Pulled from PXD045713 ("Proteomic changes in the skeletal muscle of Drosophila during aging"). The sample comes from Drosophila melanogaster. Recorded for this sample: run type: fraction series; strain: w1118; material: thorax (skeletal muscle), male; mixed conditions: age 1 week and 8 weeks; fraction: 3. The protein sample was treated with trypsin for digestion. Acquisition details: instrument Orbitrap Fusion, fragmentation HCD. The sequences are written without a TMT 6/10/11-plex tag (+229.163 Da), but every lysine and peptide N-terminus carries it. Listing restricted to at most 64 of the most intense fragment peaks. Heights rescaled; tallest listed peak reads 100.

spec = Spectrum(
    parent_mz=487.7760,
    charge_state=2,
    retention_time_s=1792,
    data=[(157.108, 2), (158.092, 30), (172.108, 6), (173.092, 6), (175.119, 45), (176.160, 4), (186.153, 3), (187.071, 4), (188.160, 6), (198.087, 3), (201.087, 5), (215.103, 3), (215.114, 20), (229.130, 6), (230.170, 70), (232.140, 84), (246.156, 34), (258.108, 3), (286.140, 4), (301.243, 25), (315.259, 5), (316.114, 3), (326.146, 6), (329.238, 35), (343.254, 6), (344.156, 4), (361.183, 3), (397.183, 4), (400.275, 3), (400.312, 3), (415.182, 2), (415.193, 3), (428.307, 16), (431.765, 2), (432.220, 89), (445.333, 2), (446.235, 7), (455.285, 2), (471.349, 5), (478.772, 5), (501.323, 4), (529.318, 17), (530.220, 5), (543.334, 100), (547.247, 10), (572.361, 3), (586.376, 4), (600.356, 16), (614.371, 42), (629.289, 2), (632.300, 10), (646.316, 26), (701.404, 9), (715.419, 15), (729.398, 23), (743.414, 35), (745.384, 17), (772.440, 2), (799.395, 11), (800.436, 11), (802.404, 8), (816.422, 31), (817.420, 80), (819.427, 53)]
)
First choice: VVDAEGR
Estimated probability: 98%
Mods: only the fixed ones
Theoretical neutral mass: 973.5395 Da
Matched intensity: 65%
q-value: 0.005
Protein match: Medium-chain acyl-CoA ligase ACSF2, mitochondrial (Acsf2, Q9VMR6)
Location: 414-420
Measured neutral mass: 973.537 Da
What each peak is:
157.108,y1-H2O
158.092,y1-NH3
173.092,int. AE-CO
175.119,y1
187.071,int. DA
201.087,int. AE
215.103,int. VD
215.114,y2-NH3
230.170,whole tag
232.140,y2
258.108,int. AEG
286.140,int. VDA
301.243,a1
316.114,int. DAE
329.238,b1
344.156,y3-NH3
361.183,y3
400.312,a2
415.182,int. VDAE
415.193,y4-NH3
428.307,b2
432.220,y4
478.772,precursor-H2O(2+)
530.220,y5-NH3
543.334,b3
547.247,y5
586.376,a4
614.371,b4
629.289,y6-NH3
646.316,y6
715.419,a5
743.414,b5
772.440,a6
800.436,b6